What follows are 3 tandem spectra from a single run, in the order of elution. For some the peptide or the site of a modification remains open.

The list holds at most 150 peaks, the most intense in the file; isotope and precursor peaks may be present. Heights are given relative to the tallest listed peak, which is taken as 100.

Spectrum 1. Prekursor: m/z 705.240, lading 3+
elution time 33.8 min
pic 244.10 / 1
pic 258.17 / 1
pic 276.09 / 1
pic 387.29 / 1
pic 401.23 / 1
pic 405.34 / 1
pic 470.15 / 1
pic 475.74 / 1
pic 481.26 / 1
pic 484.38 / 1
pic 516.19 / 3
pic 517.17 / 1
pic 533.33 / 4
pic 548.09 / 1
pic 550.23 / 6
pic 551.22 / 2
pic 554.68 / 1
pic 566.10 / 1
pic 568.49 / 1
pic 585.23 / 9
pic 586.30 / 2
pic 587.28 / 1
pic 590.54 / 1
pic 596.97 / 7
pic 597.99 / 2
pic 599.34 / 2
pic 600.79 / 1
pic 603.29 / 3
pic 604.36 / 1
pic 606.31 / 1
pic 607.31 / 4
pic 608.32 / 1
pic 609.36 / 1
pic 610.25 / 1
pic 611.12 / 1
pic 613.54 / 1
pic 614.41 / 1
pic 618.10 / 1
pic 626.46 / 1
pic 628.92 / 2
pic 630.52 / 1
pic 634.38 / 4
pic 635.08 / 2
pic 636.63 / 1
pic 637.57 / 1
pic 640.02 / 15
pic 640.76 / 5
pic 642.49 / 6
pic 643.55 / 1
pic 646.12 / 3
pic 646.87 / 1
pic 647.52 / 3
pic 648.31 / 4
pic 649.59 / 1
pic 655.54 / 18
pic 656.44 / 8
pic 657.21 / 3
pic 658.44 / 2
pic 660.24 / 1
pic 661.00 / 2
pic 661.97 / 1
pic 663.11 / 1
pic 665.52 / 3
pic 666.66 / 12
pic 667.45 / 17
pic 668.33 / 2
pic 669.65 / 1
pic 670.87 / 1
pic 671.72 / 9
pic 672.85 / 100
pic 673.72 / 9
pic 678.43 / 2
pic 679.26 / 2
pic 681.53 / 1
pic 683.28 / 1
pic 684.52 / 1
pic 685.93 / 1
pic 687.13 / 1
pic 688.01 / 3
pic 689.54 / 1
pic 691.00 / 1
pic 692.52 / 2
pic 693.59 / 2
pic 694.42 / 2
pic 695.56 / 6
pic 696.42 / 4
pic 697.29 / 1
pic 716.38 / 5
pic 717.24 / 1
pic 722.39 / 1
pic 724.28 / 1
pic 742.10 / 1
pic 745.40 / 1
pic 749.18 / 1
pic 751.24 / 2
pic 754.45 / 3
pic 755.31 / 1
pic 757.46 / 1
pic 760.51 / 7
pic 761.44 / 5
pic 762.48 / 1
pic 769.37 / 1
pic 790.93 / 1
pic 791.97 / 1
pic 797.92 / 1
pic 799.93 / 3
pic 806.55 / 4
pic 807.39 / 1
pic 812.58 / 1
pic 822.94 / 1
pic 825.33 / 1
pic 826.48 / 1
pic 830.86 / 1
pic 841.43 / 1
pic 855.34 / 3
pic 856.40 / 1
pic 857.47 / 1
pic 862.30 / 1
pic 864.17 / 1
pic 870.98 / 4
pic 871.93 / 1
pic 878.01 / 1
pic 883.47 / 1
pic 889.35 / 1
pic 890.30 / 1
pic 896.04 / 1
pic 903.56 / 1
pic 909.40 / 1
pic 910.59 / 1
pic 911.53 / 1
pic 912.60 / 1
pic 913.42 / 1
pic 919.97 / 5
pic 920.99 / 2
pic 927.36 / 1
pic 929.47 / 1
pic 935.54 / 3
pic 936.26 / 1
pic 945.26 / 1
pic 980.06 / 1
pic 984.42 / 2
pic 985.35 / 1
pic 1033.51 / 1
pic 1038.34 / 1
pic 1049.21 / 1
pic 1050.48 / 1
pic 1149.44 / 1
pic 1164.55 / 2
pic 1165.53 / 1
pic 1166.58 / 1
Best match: DREDS[+79.9663]PERC[+57.0215]S[+79.9663]DSDEEK
Posterior probability: 85%
Alternative assignments: DREDS[+79.9663]PERC[+57.0215]SDS[+79.9663]DEEK 15%
Same sequence; the site is what is uncertain.
Molecular formula: C73H118N24O43P2S | Measured neutral mass: 2112.698 Da | Order taken from the database: D1-D4, P6-E7, C9-D11, S12-D13, E15-K16
Assignments under the best match: 516.19 b4, 517.17 b4 iso1, 533.33 b8^2, 585.23 b5-H3PO4, 586.30 b5-H3PO4 iso1, 603.29 y9^2, 607.31 y5, 608.32 y5 iso1, 667.45 y11-H3PO4^2 or y10^2, 672.85 precursor-H3PO4^3, 716.38 y11^2, 754.45 b11^2, 799.93 y12^2, 806.55 b13-H3PO4^2, 855.34 b13^2, 870.98 b14-H3PO4^2, 919.97 b14^2, 935.54 b15-H3PO4^2

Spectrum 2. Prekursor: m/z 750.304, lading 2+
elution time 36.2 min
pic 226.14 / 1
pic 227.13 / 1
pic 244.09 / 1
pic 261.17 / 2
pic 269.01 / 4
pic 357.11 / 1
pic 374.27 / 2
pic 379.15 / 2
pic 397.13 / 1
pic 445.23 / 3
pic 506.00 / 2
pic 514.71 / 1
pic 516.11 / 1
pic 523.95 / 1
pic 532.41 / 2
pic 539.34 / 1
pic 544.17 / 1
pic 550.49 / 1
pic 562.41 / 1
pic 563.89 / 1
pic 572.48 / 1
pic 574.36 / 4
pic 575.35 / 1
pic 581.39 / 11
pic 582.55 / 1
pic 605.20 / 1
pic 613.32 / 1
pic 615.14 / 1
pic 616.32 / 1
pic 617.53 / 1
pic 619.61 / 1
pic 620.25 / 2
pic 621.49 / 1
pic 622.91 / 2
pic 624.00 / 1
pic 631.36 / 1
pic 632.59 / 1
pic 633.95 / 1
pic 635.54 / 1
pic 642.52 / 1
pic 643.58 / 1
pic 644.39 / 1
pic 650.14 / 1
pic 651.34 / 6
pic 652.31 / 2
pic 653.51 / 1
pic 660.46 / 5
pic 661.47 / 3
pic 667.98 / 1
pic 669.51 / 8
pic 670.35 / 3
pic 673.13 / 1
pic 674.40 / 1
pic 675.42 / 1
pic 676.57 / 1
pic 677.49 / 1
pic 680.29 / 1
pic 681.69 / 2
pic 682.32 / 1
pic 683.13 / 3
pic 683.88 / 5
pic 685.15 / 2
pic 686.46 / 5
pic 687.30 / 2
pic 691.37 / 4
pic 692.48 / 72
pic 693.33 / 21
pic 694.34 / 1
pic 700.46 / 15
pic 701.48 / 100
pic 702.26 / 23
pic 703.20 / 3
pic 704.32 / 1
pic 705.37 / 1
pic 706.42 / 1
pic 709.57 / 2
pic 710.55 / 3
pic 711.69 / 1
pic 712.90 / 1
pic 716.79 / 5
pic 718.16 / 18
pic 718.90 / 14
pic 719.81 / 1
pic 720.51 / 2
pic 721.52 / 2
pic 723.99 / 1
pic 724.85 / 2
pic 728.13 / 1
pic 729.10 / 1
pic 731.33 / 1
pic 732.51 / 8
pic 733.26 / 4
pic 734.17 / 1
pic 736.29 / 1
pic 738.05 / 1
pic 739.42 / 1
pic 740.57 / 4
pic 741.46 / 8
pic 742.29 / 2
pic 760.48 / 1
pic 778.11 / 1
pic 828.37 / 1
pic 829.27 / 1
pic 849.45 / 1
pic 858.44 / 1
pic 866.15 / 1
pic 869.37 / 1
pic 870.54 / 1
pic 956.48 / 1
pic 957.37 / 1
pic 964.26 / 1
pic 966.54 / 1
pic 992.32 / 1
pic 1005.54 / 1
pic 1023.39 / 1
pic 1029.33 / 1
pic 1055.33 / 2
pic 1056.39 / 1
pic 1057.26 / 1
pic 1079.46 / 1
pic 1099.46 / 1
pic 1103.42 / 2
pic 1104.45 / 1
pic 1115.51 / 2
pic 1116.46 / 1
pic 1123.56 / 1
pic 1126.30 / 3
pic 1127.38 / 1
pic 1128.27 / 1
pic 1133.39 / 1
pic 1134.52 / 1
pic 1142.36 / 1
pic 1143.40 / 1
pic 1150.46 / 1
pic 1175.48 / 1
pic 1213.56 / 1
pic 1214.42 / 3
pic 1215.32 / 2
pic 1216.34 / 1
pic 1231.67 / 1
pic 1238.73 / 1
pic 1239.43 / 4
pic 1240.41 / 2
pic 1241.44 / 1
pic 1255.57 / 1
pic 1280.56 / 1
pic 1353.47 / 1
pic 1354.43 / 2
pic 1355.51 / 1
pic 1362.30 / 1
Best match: HMQM[+15.9949]SS[+79.9663]QEALNK
Posterior probability: 75%
Alternative assignments: HMQM[+15.9949]S[+79.9663]SQEALNK 20%
Same sequence; the site is what is uncertain.
Measured neutral mass: 1498.593 Da
Assignments under the best match: 269.01 b2, 445.23 y4, 574.36 y5, 575.35 y5 iso1, 681.69 y11^2, 700.46 b6-H3PO4, 701.48 precursor-H3PO4^2, 741.46 precursor-H2O^2, 1103.42 y9, 1104.45 y9 iso1, 1126.30 b9, 1127.38 b9 iso1, 1214.42 y10-NH3, 1215.32 y10-NH3 iso1, 1239.43 b10, 1240.41 b10 iso1

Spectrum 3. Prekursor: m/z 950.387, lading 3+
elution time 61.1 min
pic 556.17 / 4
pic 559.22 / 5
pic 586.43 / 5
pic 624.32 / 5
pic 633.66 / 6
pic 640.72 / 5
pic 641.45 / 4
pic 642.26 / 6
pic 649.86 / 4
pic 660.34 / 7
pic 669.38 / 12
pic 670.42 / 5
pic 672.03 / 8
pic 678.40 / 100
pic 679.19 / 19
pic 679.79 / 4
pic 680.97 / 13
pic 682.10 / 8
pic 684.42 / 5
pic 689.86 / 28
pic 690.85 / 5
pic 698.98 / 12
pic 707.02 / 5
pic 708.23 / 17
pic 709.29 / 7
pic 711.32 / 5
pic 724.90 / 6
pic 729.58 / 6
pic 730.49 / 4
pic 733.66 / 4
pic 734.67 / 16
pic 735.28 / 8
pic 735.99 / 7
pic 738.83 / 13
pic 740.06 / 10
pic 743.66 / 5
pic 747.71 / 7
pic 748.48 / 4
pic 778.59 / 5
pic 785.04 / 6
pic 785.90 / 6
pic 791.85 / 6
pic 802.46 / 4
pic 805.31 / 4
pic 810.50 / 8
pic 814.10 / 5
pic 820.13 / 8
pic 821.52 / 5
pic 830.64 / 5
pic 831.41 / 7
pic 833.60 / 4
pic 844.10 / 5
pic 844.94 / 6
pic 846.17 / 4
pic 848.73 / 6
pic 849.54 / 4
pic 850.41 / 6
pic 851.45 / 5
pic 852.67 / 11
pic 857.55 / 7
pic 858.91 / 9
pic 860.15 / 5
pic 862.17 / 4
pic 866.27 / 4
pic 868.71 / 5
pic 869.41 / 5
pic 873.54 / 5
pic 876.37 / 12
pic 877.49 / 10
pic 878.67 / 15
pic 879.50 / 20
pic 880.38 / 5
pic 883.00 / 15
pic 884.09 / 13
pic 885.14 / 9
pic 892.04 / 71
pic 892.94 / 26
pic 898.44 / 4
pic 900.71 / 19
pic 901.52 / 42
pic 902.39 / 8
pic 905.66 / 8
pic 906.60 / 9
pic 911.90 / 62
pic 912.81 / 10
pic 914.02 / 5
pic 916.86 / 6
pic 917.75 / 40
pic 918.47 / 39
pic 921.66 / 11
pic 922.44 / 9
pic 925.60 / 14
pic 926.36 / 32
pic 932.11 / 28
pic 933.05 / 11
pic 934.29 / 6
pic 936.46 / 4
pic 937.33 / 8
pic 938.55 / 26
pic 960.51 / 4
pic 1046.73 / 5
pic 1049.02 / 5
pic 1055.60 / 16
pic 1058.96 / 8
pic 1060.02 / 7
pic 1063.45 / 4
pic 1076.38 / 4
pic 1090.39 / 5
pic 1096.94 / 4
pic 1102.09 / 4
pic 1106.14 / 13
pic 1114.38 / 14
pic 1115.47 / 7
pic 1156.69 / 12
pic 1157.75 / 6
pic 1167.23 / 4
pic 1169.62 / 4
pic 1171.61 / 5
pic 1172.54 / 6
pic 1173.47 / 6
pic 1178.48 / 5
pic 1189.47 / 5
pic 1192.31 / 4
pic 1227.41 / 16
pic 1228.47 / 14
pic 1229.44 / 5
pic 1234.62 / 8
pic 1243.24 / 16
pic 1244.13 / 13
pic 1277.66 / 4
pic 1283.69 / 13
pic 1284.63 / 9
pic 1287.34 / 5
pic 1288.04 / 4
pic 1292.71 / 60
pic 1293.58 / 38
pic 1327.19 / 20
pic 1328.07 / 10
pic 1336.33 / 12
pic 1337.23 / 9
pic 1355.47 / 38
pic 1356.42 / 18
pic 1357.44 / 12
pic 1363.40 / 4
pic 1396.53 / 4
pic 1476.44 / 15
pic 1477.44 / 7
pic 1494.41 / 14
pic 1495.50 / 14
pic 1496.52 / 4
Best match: S[+79.9663]RTLS[+79.9663]QSSESGTLPSGPPGHTMEVSC[+57.0215]
Posterior probability: 10%
Alternative assignments: SRTLS[+79.9663]QSSES[+79.9663]GTLPSGPPGHTMEVSC[+57.0215] 10%; SRTLS[+79.9663]QS[+79.9663]SESGTLPSGPPGHTMEVSC[+57.0215] 5%; SRTLS[+79.9663]QSS[+79.9663]ESGTLPSGPPGHTMEVSC[+57.0215] 5%
Same sequence; the site is what is uncertain.
Measured neutral mass: 2848.139 Da
Assignments under the best match: 678.40 y13^2, 698.98 b13-H3PO4^2, 708.23 y6-H2O, 709.29 y6-H2O iso1, 735.28 b6-H3PO4 or y14^2, 917.75 precursor-H3PO4^3, 1114.38 y10, 1115.47 y10 iso1, 1156.69 y22^2, 1171.61 y11, 1243.24 b23^2, 1283.69 b24-H2O^2 or b12-H3PO4, 1292.71 b24^2, 1327.19 b25-H2O^2, 1336.33 b25^2, 1355.47 y13, 1356.42 y13 iso1, 1494.41 b13, 1495.50 b13 iso1

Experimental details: Biological source: Mus musculus. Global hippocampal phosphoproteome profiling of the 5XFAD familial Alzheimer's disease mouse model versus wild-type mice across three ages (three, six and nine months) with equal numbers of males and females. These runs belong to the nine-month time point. Hippocampus lysed in 2% SDS with protease/phosphatase inhibitors, FASP digestion with LysC/trypsin, C18 desalting, TiO2 phosphopeptide enrichment; 300 ng injected, randomized; NanoAcquity UPLC with Orbitrap Elite LC-MS/MS. Conditions of this sample: material: hippocampus; time: 9 months of age; extract: TiO2-enriched phosphopeptides. Protease used: trypsin. Measured on LTQ Orbitrap Elite (CID). Fragment masses are of low resolution, good to about 0.5 m/z.